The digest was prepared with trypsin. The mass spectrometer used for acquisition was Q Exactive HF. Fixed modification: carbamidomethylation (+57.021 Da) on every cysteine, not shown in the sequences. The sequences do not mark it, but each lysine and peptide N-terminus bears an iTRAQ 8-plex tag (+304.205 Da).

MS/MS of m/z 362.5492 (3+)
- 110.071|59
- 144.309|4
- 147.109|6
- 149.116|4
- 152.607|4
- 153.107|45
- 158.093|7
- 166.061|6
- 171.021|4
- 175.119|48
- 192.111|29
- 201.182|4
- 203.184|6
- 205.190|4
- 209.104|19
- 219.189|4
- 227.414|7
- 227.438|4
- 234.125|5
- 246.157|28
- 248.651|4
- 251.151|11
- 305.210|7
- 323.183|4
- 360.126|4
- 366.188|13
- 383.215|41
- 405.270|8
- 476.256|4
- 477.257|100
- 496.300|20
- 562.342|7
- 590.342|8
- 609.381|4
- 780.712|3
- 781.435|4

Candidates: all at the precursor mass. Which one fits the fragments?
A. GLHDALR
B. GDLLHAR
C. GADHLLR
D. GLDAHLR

(B)

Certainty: very high
Fragment matches:
mz,ion
110.071,imm(H)
158.093,y1-NH3+
175.119,y1+
192.111,y3++
209.104,internal HA
246.157,y2+
248.651,y4++
251.151,internal LH
305.210,tag ion
366.188,y3-NH3+
383.215,y3+
477.257,b2+
496.300,y4+
562.342,a3+
590.342,b3+
609.381,y5+